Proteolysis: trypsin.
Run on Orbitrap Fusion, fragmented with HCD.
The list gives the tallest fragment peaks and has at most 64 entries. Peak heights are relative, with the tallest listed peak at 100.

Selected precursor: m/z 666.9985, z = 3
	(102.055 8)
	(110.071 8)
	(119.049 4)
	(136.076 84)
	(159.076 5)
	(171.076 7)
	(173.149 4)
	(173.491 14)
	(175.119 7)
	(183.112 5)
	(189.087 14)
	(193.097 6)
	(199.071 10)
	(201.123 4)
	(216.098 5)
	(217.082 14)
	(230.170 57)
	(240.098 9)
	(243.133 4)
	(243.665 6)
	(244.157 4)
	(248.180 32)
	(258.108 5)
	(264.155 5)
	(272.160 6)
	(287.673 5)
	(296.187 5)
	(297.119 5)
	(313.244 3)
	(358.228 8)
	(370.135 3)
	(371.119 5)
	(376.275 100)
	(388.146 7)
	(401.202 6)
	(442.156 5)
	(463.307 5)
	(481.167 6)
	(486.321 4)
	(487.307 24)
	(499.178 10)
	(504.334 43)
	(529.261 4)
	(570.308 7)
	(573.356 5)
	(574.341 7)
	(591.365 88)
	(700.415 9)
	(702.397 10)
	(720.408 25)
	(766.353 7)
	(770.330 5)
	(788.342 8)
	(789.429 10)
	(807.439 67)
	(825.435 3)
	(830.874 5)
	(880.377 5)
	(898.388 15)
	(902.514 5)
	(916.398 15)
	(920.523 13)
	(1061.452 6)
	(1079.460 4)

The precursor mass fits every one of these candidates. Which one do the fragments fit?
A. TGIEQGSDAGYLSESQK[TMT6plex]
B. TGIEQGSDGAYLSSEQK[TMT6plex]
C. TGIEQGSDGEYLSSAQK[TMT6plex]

Answer: A
Series b and y, matched ions: 14 for A, 12 for B and 7 for C.

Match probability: 99%
Assignments: 102.06 -> imm(E) | 136.08 -> imm(Y) | 159.08 -> b2 | 183.11 -> int. LS-H2O | 189.09 -> int. SE-CO | 199.07 -> int. SE-H2O | 201.12 -> int. LS | 216.10 -> int. SQ | 217.08 -> int. SE | 230.17 -> cleaved tag | 240.10 -> int. EQ-H2O | 243.13 -> int. IE | 244.16 -> y2-NH3++ | 258.11 -> int. EQ | 272.16 -> b3 | 287.67 -> y3-NH3++ | 296.19 -> y3++ | 376.28 -> y1 | 388.15 -> int. QGSD | 401.20 -> b4 | 486.32 -> y2-H2O | 487.31 -> y2-NH3 | 504.33 -> y2 | 529.26 -> b5 | 573.36 -> y3-H2O | 574.34 -> y3-NH3 | 591.37 -> y3 | 702.40 -> y4-H2O | 720.41 -> y4 | 770.33 -> b8-H2O | 788.34 -> b8 | 789.43 -> y5-H2O | 807.44 -> y5 | 898.39 -> b10-H2O | 902.51 -> y6-H2O | 916.40 -> b10 | 920.52 -> y6 | 1061.45 -> b11-H2O | 1079.46 -> b11